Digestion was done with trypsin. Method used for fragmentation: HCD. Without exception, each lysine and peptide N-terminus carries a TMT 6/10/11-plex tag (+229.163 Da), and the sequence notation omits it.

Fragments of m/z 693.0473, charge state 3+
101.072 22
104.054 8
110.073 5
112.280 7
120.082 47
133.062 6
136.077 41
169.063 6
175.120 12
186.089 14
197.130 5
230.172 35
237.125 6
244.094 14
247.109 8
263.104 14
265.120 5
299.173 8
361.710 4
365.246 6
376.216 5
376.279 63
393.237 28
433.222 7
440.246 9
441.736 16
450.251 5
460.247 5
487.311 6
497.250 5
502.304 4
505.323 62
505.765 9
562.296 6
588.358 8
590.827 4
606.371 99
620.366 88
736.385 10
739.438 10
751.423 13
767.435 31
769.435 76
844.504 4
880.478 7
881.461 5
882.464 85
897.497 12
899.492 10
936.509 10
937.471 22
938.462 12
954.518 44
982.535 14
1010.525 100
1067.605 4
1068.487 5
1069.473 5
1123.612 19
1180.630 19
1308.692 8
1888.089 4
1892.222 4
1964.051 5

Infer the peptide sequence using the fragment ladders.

The precursor, m/z 693.0473 with charge state 3+, has neutral mass 2076.120 Da.

With water plus a proton (19.018) as the starting point, the y ladder from the C-terminus reads:
y1 376.279: +357.261 = K(+229.16)
y2 505.323: +129.044 = E
y3 606.371: +101.048 = T
y4 769.435: +163.064 = Y
y5 897.497: +128.062 = Q
y6 954.518: +57.021 = G
y7 1067.605: +113.087 = L/I
The last y ion falls 1009.52 short of MH+, which corresponds to an unassigned stretch

Reading from the N-terminal end, the b series starts at a proton (1.007):
b1 393.237: +392.230 = Y with the terminal +229.16
b3 620.366: +227.129 = a gap, perhaps A + R, or L/I + N, or Q + V
b4 767.435: +147.069 = F
b5 882.464: +115.029 = D
b6 1010.525: +128.061 = Q
b7 1123.612: +113.087 = L/I
b8 1180.630: +57.018 = G
b9 1308.692: +128.062 = Q

That gives Y[227.129]FDQLGQYTEK; these steps do not settle the rest. Each L may be isoleucine.

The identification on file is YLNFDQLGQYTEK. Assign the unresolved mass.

227.129: LN, 227.127 by calculation
The whole peptide comes to 2076.093 Da, against 2076.120 measured.

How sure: 0.99
Annotation: 101.072 is imm Q | 120.082 is imm F | 136.077 is imm Y | 186.089 is internal GQ | 230.172 is whole tag | 237.125 is internal YT-CO | 244.094 is internal DQ | 247.109 is internal YT-H2O | 263.104 is internal FD | 265.120 is internal YT | 299.173 is internal QLG | 365.246 is a1 | 376.216 is y4-H2O²⁺ | 376.279 is y1 | 393.237 is b1 | 440.246 is y5-H2O²⁺ | 487.311 is y2-H2O | 505.323 is y2 | 588.358 is y3-H2O | 606.371 is y3 | 620.366 is b3 | 739.438 is a4 | 751.423 is y4-H2O | 767.435 is b4 | 769.435 is y4 | 882.464 is b5 | 897.497 is y5 | 936.509 is y6-H2O | 954.518 is y6 | 982.535 is a6 | 1010.525 is b6 | 1067.605 is y7 | 1123.612 is b7 | 1180.630 is b8 | 1308.692 is b9